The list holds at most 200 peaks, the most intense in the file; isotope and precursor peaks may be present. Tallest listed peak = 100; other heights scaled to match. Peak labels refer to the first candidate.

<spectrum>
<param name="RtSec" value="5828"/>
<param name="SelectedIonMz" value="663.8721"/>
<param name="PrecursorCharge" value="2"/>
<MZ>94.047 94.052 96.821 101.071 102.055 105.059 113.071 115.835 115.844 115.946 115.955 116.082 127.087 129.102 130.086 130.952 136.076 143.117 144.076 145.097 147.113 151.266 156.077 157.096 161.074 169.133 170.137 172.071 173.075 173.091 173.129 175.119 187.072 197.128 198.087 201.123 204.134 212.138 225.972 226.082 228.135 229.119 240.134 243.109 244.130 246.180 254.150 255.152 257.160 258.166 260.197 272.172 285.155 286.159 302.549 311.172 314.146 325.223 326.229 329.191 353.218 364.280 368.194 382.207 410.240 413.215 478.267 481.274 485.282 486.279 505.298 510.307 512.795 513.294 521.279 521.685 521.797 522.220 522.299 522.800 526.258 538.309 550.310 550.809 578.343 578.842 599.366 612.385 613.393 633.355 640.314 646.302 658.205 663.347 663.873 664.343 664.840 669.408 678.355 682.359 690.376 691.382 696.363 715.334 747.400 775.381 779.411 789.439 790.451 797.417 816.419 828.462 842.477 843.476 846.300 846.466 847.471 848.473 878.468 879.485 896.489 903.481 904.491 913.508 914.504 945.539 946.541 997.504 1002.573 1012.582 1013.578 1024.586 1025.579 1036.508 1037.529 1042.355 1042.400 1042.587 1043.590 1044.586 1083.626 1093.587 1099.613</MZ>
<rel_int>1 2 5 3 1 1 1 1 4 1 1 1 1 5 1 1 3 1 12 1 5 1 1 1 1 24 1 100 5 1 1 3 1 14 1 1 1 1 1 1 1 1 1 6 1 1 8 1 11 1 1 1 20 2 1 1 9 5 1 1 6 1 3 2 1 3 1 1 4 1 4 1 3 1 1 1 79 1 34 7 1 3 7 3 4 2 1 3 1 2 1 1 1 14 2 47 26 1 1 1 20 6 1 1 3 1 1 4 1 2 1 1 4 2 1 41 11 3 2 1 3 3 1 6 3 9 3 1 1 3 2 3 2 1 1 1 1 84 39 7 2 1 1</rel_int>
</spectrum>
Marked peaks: {"147.11": "y1+", "246.18": "y2+", "505.30": "y5+", "633.36": "y6+", "690.38": "y7+", "789.44": "y8+", "846.47": "y9+", "945.54": "y10+", "1042.59": "y11+", "521.80": "y11++", "578.34": "y12++", "172.07": "b2+", "285.16": "b3+", "382.21": "b4+", "481.27": "b5+", "129.10": "y1-H2O+", "130.09": "y1-NH3+", "828.46": "y9-H2O+", "512.80": "y11-H2O++", "144.08": "a2+", "257.16": "a3+", "663.87": "prec++", "157.10": "internal VG", "169.13": "internal PV-CO", "173.13": "internal TV-CO", "197.13": "internal PV", "201.12": "internal TV", "243.11": "internal GQG", "254.15": "internal PVG", "353.22": "internal PVGV", "410.24": "internal PVGVG", "101.07": "imm(Q)", "170.14": "internal PV-CO iso1", "173.08": "b2+ iso1", "255.15": "internal PVG iso1", "258.17": "a3+ iso1", "286.16": "b3+ iso1", "513.29": "y11-H2O++ iso1", "522.30": "y11++ iso1", "522.80": "y11++ iso2", "578.84": "y12++ iso1", "691.38": "y7+ iso1", "847.47": "y9+ iso1", "848.47": "y9+ iso2", "946.54": "y10+ iso1", "1043.59": "y11+ iso1", "1044.59": "y11+ iso2"}
Rank 1: [Carbamidomethyl]-GGIPVGVGQGTTVK
Confidence: likely, 70%
Close rivals: none
Observed mass: 1325.730 Da

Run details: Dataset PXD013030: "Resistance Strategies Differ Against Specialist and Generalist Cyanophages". Sample details: organism: Synechococcus; treatment: uninfected. Proteins were subjected to digestion with trypsin. Instrument = Q Exactive; fragmentation = HCD.